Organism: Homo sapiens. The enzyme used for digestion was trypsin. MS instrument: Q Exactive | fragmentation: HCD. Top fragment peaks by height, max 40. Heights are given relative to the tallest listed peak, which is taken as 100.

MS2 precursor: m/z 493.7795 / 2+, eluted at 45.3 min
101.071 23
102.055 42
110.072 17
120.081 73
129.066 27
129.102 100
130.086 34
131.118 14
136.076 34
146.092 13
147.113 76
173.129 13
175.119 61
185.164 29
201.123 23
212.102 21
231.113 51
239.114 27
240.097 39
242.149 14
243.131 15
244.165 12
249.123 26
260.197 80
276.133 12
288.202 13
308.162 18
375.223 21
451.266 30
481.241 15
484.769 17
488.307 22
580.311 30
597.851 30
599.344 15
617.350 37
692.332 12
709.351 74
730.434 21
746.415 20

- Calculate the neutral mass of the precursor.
  985.544 Da [(m/z − 1.00728) × 2].

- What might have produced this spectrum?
  1. QQIELDLK - 99%

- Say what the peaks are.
  a1 101.071; imm. E 102.055; y1-H2O 129.102; y1-NH3 130.086; y1 147.113; b2-H2O 239.114; b2-NH3 240.097; y2 260.197; y3 375.223; b4-H2O 481.241; precursor-H2O++ 484.769; y4 488.307; y5-H2O 599.344; y5 617.350; b6-H2O 709.351; y6 730.434